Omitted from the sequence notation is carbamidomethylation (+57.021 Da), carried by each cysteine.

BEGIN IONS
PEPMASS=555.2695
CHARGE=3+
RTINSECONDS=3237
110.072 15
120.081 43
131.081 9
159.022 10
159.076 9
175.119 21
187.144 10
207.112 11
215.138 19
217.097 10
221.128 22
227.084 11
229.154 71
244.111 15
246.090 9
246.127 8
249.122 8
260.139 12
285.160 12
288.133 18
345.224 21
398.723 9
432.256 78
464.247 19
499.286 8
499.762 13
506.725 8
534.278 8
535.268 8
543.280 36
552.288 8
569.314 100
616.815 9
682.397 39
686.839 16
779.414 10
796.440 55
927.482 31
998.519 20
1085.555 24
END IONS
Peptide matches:
#1 CIGTFSAMNLHSGLR, 99%
Mods: only the fixed ones
Calculated mass: 1662.7970 Da
Mass error: -6.2 ppm
Intensity explained: 76%
Bonds covered: 10 of 14
Precursor neutral mass: 1662.787 Da
Order not shown by the fragments: C1-T4, G13-L14
Annotation:
110.072: Imm-H
120.081: Imm-F
131.081: int(GT-CO)
159.076: int(GT)
175.119: y1
221.128: int(TF-CO)
246.090: int(MN)
246.127: a2
249.122: int(TF)
285.160: y5²⁺
345.224: y3
398.723: y7²⁺
432.256: y4
464.247: y8²⁺
499.762: y9²⁺
534.278: y10-H2O²⁺
543.280: y10²⁺
552.288: y5-NH3
569.314: y5
616.815: y11²⁺
682.397: y6
686.839: y13-H2O²⁺
779.414: y7-NH3
796.440: y7
927.482: y8
998.519: y9
1085.555: y10

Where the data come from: The biological source of the sample is Homo sapiens. Frag. method: HCD.